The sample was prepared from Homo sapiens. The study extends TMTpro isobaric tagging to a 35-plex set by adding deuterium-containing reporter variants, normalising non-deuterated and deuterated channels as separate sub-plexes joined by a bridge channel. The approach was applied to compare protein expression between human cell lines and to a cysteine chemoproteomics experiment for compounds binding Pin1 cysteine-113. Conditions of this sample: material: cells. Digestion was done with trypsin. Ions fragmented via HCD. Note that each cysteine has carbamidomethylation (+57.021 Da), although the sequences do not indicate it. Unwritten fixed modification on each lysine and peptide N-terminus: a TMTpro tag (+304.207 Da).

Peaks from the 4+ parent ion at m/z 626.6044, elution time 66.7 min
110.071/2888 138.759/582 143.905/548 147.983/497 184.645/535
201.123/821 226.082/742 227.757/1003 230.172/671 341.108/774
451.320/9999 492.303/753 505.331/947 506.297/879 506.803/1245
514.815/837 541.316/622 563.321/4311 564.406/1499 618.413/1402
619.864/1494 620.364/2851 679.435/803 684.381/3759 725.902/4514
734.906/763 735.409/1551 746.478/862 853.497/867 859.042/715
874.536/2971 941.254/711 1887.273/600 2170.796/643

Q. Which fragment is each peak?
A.
451.32: y1
564.41: y2
679.44: y3
505.33: b2
618.41: b3
746.48: b4
874.54: b5
506.30: b6²⁺
563.32: b7²⁺
619.86: b8²⁺
684.38: b9²⁺
734.91: b10²⁺
725.90: b10-H2O²⁺
110.07: H immonium

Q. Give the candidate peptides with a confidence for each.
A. SIIQQHNLETLENDIK
ID confidence: 99%

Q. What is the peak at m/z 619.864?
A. The peak at m/z 619.864 is assigned to b8²⁺, which represents the first 8 residues (SIIQQHNL), charge 2+.

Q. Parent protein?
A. Phosphatidylinositol 4-phosphate 3-kinase C2 domain-containing subunit alpha (PIK3C2A, O00443), residues 857 to 872.

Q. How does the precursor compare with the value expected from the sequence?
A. The theoretical m/z is 626.6058, which gives an error of -2.2 ppm.

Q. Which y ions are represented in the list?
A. y1, y2 and y3.